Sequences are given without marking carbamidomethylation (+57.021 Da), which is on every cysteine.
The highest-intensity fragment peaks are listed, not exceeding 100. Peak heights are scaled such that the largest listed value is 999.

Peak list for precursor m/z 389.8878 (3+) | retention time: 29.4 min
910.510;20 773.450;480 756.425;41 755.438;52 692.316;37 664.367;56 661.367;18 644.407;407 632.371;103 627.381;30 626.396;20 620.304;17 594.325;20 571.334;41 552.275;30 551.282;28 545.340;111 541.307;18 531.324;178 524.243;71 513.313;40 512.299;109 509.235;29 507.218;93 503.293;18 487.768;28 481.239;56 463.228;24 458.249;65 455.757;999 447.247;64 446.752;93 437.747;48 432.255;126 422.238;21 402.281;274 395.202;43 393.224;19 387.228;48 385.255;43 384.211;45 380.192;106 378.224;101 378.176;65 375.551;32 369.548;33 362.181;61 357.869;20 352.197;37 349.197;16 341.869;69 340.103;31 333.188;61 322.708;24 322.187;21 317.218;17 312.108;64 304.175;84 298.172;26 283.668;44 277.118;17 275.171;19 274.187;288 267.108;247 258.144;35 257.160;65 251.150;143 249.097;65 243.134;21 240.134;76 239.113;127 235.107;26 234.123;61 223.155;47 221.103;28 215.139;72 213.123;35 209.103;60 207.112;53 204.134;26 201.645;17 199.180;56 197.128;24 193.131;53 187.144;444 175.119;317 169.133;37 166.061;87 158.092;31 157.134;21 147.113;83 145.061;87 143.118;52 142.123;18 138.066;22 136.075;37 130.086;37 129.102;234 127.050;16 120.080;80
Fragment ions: y1+ +R 175.119, y2+ +V 274.187, y3+ +K 402.281, y3++ 201.645, y4+ +E 531.324, y5+ +L 644.407, y5++ 322.708, y6+ +E 773.450, y6++ 387.228, y7+ +H 910.510, y7++ 455.757, y7+++ 304.175, y8++ +I 512.299, y8+++ 341.869, b1+ +[+43.0058]-T 145.061, b2+ +I 258.144, b3+ +H 395.202, b4+ +E 524.243, y1-NH3+ 158.092, y2-NH3+ 257.160, y3-NH3+ 385.255, y3-NH3++ 193.131, y4-H2O+ 513.313, y5-H2O+ 626.396, y5-NH3+ 627.381, y6-H2O+ 755.438, y6-NH3+ 756.425, y6-H2O++ 378.224, y7-H2O++ 446.752, y7-NH3++ 447.247, y8-H2O++ 503.293, b2-H2O+ 240.134, p-NH3+++ 384.211, internal EL-CO 215.139, internal IH-CO 223.155, internal HE-CO 239.113, internal EL 243.134, internal HE-H2O 249.097, internal IH 251.150, internal HE 267.108, internal IHE-H2O 362.181, internal IHE 380.192, internal HELE 509.235
Possible peptides:
1. [+43.0058]-TIHELEKVR: 99%
Theoretical neutral mass: 1166.6408 Da
Error: +0.7 ppm
Share of listed intensity explained: 64%
Cleavages seen: 8 of 8
Organism: Homo sapiens
Neutral mass: 1166.642 Da

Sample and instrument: The sample is from Homo sapiens. Conditions of this sample: clinical group: histologically normal; time: fetal; material: heart; extract: basic reversed-phase peptide fractionation; method: basic reversed-phase fractionation, LTQ Orbitrap Elite; fraction: 12. The protease here was trypsin. Fragmented by HCD.